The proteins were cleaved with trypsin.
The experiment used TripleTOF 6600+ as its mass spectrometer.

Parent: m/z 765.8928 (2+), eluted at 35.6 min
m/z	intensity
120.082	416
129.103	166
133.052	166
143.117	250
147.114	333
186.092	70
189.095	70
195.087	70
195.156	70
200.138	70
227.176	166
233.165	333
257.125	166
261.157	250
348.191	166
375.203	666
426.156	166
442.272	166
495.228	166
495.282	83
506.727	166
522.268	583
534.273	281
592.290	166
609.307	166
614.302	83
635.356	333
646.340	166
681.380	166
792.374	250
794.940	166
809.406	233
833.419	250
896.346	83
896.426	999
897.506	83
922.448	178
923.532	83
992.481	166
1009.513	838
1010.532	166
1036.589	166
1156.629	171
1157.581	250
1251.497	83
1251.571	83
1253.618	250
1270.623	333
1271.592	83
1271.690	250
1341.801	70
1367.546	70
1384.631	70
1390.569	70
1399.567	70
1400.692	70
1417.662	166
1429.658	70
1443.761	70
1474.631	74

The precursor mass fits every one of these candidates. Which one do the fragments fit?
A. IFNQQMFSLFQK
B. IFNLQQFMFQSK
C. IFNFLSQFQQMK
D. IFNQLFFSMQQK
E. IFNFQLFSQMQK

Best fit: C

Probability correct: 99%
Assignments: 896.426: y7 | 1009.513: y8 | 375.203: b3 | 522.268: b4 | 120.082: Imm-F | 1270.623: y10 | 147.114: y1 | 233.165: a2 | 635.356: b5 | 534.273: y4 | 261.157: b2 | 792.374: y6-NH3 | 833.419: b7-NH3 | 1253.618: b10 | 809.406: y6 | 129.103: y1-H2O | 257.125: int QQ | 348.191: int FLS | 992.481: y8-NH3 | 1400.692: y11-NH3